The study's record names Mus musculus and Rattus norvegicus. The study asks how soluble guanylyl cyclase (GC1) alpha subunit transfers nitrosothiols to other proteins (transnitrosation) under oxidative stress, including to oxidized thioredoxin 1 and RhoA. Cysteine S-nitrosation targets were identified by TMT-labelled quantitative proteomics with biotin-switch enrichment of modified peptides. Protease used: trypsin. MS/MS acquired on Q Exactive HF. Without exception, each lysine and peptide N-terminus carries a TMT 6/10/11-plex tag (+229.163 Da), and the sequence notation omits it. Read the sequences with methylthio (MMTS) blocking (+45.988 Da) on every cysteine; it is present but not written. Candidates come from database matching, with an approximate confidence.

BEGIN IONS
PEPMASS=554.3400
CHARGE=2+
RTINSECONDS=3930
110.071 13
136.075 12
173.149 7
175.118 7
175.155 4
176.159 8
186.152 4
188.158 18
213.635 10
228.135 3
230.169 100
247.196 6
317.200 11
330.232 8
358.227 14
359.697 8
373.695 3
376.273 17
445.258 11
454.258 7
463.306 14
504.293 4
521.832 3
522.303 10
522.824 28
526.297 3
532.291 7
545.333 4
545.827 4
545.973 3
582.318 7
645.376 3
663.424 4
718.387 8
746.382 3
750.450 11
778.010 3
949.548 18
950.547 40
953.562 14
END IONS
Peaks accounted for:
  376.27 y1
  463.31 y2
  663.42 y4
  750.45 y5
  358.23 b2
  445.26 b3
  645.38 b5
  330.23 a2
  545.33 precursor-H2O++
  545.83 precursor-NH3++
  230.17 tag ion
Suggested sequence: GASLSSK 0.90
Molecular formula: C42[13C]8H88N10[15N]2O15
Bond coverage: 4 of 6
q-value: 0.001
Observed mass: 1106.665 Da
Order taken from the database: G1-A2, L4-S5